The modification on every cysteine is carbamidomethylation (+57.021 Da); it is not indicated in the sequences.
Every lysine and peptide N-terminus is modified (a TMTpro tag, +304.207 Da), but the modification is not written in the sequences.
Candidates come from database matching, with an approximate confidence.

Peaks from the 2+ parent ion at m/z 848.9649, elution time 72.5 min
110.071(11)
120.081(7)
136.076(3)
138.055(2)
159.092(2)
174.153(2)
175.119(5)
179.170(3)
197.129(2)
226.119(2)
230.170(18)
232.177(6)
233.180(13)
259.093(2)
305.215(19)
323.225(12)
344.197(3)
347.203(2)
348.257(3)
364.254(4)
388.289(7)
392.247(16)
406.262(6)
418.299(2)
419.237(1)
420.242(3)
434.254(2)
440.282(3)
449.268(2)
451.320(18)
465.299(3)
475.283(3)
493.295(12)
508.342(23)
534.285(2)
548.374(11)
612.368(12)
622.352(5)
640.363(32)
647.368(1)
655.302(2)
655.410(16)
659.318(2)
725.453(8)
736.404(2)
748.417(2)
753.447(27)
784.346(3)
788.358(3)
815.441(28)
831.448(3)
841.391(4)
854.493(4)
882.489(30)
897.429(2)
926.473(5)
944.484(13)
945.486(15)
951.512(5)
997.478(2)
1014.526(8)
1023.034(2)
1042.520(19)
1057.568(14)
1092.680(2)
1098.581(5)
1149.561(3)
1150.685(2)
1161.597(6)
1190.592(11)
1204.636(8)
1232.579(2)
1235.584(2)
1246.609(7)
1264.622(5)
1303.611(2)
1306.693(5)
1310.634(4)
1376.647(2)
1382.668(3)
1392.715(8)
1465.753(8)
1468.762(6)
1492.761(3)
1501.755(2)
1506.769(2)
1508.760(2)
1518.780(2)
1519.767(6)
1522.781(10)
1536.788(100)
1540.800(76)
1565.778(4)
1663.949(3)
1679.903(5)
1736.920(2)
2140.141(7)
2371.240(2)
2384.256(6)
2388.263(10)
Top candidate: STFIECFGK
Estimated probability: 0.99
Close rivals: n/a
PTMs: only the fixed ones | Chemical formula: C65[13C]14H123N13[15N]4O21S | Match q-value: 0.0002 | Protein match: Metabolism of cobalamin associated A (Mmaa, A0ABK0LT57) | Organism: Rattus norvegicus | Measured neutral mass: 1695.915 Da
Peaks accounted for:
451.32 → y1
508.34 → y2
655.41 → y3
815.44 → y4
944.48 → y5
1057.57 → y6
1204.64 → y7
392.25 → b1
493.30 → b2
640.36 → b3
753.45 → b4
882.49 → b5
1042.52 → b6
1246.61 → b8
926.47 → y5-H2O
475.28 → b2-H2O
622.35 → b3-H2O
364.25 → a1
465.30 → a2
612.37 → a3
725.45 → a4
854.49 → a5
1014.53 → a6
120.08 → immonium F
305.22 → cleaved tag
945.49 → y5 iso1

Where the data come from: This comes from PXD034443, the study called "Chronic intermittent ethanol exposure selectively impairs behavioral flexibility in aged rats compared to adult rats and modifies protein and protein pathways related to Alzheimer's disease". Organism: Rattus norvegicus. Conditions of this sample: material: hippocampus; time: aged (70 weeks old at start); tmt mix: ethanol gavage and water gavage rats; fraction: 12. Protein cleavage by trypsin. The instrument used was Q Exactive HF.